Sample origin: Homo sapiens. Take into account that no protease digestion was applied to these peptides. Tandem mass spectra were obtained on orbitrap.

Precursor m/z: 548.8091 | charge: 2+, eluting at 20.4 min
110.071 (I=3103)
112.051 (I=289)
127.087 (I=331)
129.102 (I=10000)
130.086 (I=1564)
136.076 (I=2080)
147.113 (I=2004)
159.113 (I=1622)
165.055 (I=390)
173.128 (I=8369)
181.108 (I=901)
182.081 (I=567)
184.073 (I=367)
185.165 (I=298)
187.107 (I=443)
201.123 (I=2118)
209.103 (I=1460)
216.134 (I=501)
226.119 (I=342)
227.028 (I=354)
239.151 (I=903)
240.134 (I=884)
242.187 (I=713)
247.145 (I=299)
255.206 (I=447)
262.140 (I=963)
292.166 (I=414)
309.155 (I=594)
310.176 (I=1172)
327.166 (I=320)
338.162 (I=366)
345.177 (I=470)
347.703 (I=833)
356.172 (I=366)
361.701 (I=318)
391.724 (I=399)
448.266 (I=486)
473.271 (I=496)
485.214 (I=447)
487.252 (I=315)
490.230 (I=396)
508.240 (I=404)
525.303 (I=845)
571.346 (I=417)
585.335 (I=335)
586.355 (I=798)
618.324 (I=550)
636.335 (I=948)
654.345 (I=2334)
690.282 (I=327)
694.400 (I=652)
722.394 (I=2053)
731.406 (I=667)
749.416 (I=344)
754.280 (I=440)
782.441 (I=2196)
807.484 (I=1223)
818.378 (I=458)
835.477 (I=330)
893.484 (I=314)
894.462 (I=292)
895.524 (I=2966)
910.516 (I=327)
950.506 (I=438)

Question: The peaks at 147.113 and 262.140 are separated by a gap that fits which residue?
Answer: Subtraction gives 115.027, which matches the residue mass of aspartate (D) (115.027).

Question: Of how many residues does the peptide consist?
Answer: 9 residues in total.

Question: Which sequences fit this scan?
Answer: SVLREHIDK
Match confidence: secure

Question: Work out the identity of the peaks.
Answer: 147.11 -> y(1) | 262.14 -> y(2) | 910.52 -> y(7) | 187.11 -> b(2) | 585.34 -> b(5) | 722.39 -> b(6) | 361.70 -> b(6) 2+ | 835.48 -> b(7) | 950.51 -> b(8) | 129.10 -> y(1)-H2O | 130.09 -> y(1)-NH3 | 893.48 -> y(7)-NH3 | 159.11 -> a(2) | 694.40 -> a(6) | 807.48 -> a(7) | 110.07 -> imm(H)
Probably co-isolated: SILKESKYK, 2+, precursor 548.32. Ions: 201.12 -> b(2) | 310.18 -> y(2) | 525.30 -> y(4) | 571.35 -> b(5) | 654.35 -> y(5) | 782.44 -> y(6) | 895.52 -> y(7)